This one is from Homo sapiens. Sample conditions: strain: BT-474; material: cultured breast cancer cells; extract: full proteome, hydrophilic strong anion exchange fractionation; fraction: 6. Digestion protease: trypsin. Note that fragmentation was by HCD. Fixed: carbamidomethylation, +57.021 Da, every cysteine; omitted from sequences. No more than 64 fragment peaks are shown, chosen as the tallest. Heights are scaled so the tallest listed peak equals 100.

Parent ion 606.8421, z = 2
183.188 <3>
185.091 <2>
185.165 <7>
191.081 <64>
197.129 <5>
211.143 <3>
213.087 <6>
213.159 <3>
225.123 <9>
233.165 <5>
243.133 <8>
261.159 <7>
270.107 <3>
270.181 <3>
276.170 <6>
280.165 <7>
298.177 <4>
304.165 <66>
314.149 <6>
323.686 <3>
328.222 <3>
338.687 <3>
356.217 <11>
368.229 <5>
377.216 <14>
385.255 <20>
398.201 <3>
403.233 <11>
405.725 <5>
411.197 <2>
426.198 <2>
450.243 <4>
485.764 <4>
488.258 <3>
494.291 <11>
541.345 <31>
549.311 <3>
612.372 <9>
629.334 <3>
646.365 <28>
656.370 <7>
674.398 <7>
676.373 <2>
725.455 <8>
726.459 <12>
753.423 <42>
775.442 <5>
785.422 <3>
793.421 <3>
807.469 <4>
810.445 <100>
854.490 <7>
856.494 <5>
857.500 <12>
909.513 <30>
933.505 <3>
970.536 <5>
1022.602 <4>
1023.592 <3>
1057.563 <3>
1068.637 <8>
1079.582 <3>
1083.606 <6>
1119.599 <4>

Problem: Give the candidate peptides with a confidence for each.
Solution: (+43.01)-FLVGPDGVPLR [99%]

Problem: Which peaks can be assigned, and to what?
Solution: 185.091: int. PD-CO; 185.165: int. LV-CO; 191.081: b1; 197.129: int. VP; 211.143: int. PL; 213.087: int. PD; 213.159: int. LV; 270.107: int. GPD; 270.181: int. LVG; 276.170: a2; 304.165: b2; 368.229: y3-NH3; 377.216: y7++; 385.255: y3; 403.233: b3; 405.725: y8++; 541.345: y5; 656.370: y6; 753.423: y7; 793.421: y8-NH3; 810.445: y8; 909.513: y9; 1022.602: y10

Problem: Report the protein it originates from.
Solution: Glutathione peroxidase 1 (GPX1, P07203), residues 167 to 177.

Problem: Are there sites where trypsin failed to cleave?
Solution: It has none.

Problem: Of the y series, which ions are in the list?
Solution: y3, y5, y6, y7, y8, y9 and y10.